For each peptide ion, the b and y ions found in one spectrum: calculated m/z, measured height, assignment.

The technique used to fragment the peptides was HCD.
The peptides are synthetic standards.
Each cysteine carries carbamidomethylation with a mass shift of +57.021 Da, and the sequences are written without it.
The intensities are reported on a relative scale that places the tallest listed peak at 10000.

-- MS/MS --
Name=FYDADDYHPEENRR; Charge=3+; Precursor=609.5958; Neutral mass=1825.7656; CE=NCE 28
       m/z      Abund      label
--------------------------------
   175.119        604        y1+
   311.139        454        b2+
   400.704        151       y6++
   426.166        438        b3+
   469.234        135       y7++
   550.765       2610       y8++
   608.279       1882       y9++
   665.792       1163      y10++
   701.311       3113      y11++
   758.824      10000      y12++
   800.401        348        y6+
   840.356       3198      y13++

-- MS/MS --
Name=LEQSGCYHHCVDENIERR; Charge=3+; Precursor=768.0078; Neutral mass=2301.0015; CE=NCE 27
       m/z      Abund      label
--------------------------------
   166.114        591       y2++
   175.119       1033        y1+
   243.134       4238        b2+
   331.220       1252        y2+
   344.198        483       y5++
   371.193       1642        b3+
   408.720       2917       y6++
   458.225        513        b4+
   466.233        395       y7++
   595.783       1111       y9++
   664.312       2357      y10++
   732.842       1882      y11++
   814.373       1108      y12++
   816.432        809        y6+
   894.389       1436      y13++
   922.899       4954      y14++
   966.415      10000      y15++
   975.399        882        b8+
   986.402        986      b16++
  1030.445       7988      y16++
  1094.966       1433      y17++
  1486.584        517       b12+

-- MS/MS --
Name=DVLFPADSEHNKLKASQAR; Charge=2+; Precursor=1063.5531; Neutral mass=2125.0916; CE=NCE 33
       m/z      Abund      label
--------------------------------
   175.119        762        y1+
   215.103       4873        b2+
   246.156        167        y2+
   328.187       4546        b3+
   374.215        169        y3+
   461.247        695        y4+
   475.255        421        b4+
   532.284       1486        y5+
   572.308         92        b5+
   576.833        641      y10++
   641.355        219      y11++
   643.345        116        b6+
   660.379       1246        y6+
   684.871       2015      y12++
   733.867         94      b13++
   742.384        640      y13++
   773.463       1206        y7+
   777.903        442      y14++
   826.429      10000      y15++
   899.963       3230      y16++
   901.558        908        y8+
   956.505        842      y17++
   974.447        178        b9+
  1006.040        481      y18++
  1015.601       1088        y9+
  1111.505        121       b10+
  1152.660       1124       y10+
  1281.702        225       y11+
  1368.734        625       y12+
  1483.761        116       y13+
  1554.798        140       y14+
  1651.851        371       y15+

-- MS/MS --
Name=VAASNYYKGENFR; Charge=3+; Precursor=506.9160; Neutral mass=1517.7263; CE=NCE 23
       m/z      Abund      label
--------------------------------
   171.113       2737        b2+
   175.119        196        y1+
   242.150        695        b3+
   283.140         73       y4++
   322.187         92        y2+
   329.182        121        b4+
   436.230         81        y3+
   457.230        111       y7++
   538.762        372       y8++
   542.259         96      b10++
   565.273        111        y4+
   595.783        441       y9++
   622.294        442        y5+
   639.299       1443      y10++
   674.818      10000      y11++
   710.336       6426      y12++
   750.389        128        y6+
   913.453        121        y7+

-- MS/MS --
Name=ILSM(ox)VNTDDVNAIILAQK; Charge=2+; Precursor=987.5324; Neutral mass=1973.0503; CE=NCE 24
       m/z      Abund      label
--------------------------------
   147.113        587        y1+
   227.175       1192        b2+
   275.171       2090        y2+
   314.207        605        b3+
   346.208       4724        y3+
   459.293       7681        y4+
   461.243       2336        b4+
   560.311       3992        b5+
   572.377       6006        y5+
   674.354       1586        b6+
   685.461       1698        y6+
   756.498       1102        y7+
   757.415        781      y14++
   775.402        761        b7+
   830.932       1947      y15++
   870.541       3640        y8+
   874.448       6001      y16++
   890.429        815        b8+
   930.990       1144      y17++
   969.609       1559        y9+
  1005.456        767        b9+
  1084.636       2281       y10+
  1104.524        855       b10+
  1199.663       4023       y11+
  1218.567        443       b11+
  1289.604       1600       b12+
  1300.711       4504       y12+
  1402.688       1892       b13+
  1414.754      10000       y13+
  1513.822       3750       y14+
  1515.772       1163       b14+
  1628.856        683       b15+
  1660.857        262       y15+
  1699.894        243       b16+
  1747.890        781       y16+

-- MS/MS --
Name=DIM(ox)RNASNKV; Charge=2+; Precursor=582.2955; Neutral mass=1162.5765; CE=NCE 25
       m/z      Abund      label
--------------------------------
   118.086        399        y1+
   229.118       2288        b2+
   246.181       5210        y2+
   359.171        375       b6++
   360.224       1740        y3+
   376.154        967        b3+
   402.687        299       b7++
   447.256       1368        y4+
   459.709        703       b8++
   468.240       2092       y8++
   518.293        563        y5+
   523.756       9238       b9++
   524.782      10000       y9++
   532.255        997        b4+
   632.336        363        y6+
   646.298       1100        b5+
   717.335       3772        b6+
   788.437        437        y7+
   804.367       3953        b7+
   918.410       8252        b8+
   935.473        653        y8+
  1046.505        368        b9+

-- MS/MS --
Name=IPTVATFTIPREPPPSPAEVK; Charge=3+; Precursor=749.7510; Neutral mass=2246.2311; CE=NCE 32
       m/z      Abund      label
--------------------------------
   147.113       2476        y1+
   211.144       3093        b2+
   246.181       3438        y2+
   312.192       1718        b3+
   375.224        511        y3+
   411.260        776        b4+
   461.256        337       y9++
   482.297        602        b5+
   543.314       2269        y5+
   652.354       2678      y12++
   663.874        400      b12++
   708.896        853      y13++
   712.401       8833      b13++
   727.398        473        y7+
   759.420       2695      y14++
   824.451       1393        y8+
   832.954       2969      y15++
   883.478       6050      y16++
   918.996      10000      y17++
   921.504       2408        y9+
   968.531       5449      y18++
  1001.536        416      b19++
  1019.054       5835      y19++
  1067.581       2144      y20++
  1303.700       1827       y12+

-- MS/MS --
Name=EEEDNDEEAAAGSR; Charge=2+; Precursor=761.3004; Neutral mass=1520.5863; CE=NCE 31
       m/z      Abund      label
--------------------------------
   175.119       1548        y1+
   259.092       4314        b2+
   262.151        883        y2+
   319.172       7544        y3+
   388.135        849        b3+
   390.210       9868        y4+
   461.247       8140        y5+
   532.284      10000        y6+
   661.326       9170        y7+
   790.369       7412        y8+
   905.396       7441        y9+
  1019.439       5479       y10+
  1134.466       5391       y11+
  1263.508       4536       y12+

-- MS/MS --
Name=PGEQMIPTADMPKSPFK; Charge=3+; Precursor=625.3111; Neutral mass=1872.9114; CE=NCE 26
       m/z      Abund      label
--------------------------------
   147.113       5864        y1+
   155.081       2090        b2+
   284.124       1852        b3+
   352.211       2257       y6++
   391.234       1550        y3+
   412.183       2152        b4+
   417.731       1740       y7++
   475.244        569       y8++
   543.223       3491        b5+
   609.813      10000      y11++
   656.307       7080        b6+
   666.355       1897      y12++
   703.414       5063        y6+
   731.875       1400      y13++
   795.905        563      y14++
   834.454        654        y7+
   888.937       2310      y16++
   949.481       2111        y8+
  1020.518        652        y9+
  1040.472       2607       b10+
  1121.566        811       y10+
  1218.619       3875       y11+

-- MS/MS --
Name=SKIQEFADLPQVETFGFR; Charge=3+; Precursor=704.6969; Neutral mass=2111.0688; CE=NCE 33
       m/z      Abund      label
--------------------------------
   175.119       1186        y1+
   216.134       1119        b2+
   263.642         92       y4++
   314.166         80       y5++
   322.187        471        y2+
   329.218        756        b3+
   367.198         83       b6++
   379.209       2433        y3+
   402.716        107       b7++
   457.277        952        b4+
   460.230        510       b8++
   492.251        242       y8++
   516.772        153       b9++
   526.277       2639        y4+
   540.777       8379       y9++
   565.298        256      b10++
   586.320       1270        b5+
   597.319        321      y10++
   627.325       6177        y5+
   629.327        560      b11++
   678.862        142      b12++
   733.388        950        b6+
   756.367       9688        y6+
   804.425       1051        b7+
   855.436      10000        y7+
   867.441        115      b15++
   919.452       5630        b8+
   983.495       3711        y8+
  1032.536       4358        b9+
  1080.547       5190        y9+
  1257.647        805       b11+
  1308.658        102       y11+

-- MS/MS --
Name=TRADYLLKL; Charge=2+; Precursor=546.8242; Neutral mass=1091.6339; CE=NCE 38
       m/z      Abund      label
--------------------------------
   132.102        662        y1+
   222.614         31       b4++
   258.156        383        b2+
   260.197       4077        y2+
   304.145         62       b5++
   329.193        173        b3+
   360.687         30       b6++
   373.281        287        y3+
   444.220       6714        b4+
   486.365         42        y4+
   607.283       8218        b5+
   720.367      10000        b6+
   833.452       5010        b7+
   961.547        307        b8+

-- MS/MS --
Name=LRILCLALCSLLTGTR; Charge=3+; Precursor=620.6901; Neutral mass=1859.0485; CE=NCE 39
       m/z      Abund      label
--------------------------------
   175.119      10000        y1+
   328.699       2026       b5++
   333.188       2998        y3+
   434.236       5576        y4+
   496.361       2090        b4+
   547.320       6538        y5+
   656.391       2664        b5+
   657.375       1890      b11++
   660.404       1926        y6+
   747.436       7568        y7+
   769.475       4399        b6+
   840.512       9409        b7+
   907.467       6543        y8+
   953.596       2502        b8+
  1020.551       2395        y9+
  1200.659       2001       b10+

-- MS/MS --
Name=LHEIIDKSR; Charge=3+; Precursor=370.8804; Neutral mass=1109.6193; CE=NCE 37
       m/z      Abund      label
--------------------------------
   175.119      10000        y1+
   251.150       6050        b2+
   262.151       4841        y2+
   309.682        458       y5++
   380.193       9453        b3+
   390.246       7456        y3+
   493.277       1426        b4+
   505.273       4792        y4+
   618.357       2402        y5+
   731.441       1445        y6+
   860.484       1237        y7+

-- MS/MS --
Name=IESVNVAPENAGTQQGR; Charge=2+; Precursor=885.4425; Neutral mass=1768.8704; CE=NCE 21
       m/z      Abund      label
--------------------------------
   175.119        104        y1+
   232.140        241        y2+
   243.134        300        b2+
   330.166        341        b3+
   360.199        201        y3+
   429.234        286        b4+
   488.258        191        y4+
   529.255        544      y10++
   543.277        635        b5+
   564.773        114      y11++
   589.305        108        y5+
   642.346       2253        b6+
   646.327        558        y6+
   671.329        263      y13++
   713.383       2180        b7+
   717.364        289        y7+
   720.863        327      y14++
   764.379        755      y15++
   828.900        141      y16++
   831.407        385        y8+
   939.478        126        b9+
   960.449        125        y9+
  1053.521         72       b10+
  1057.502      10000       y10+
  1124.558        278       b11+
  1128.539       6973       y11+
  1227.608       1016       y12+
  1282.627        110       b13+
  1341.651       1586       y13+
  1440.719         89       y14+
  1527.751        147       y15+
  1538.745        183       b15+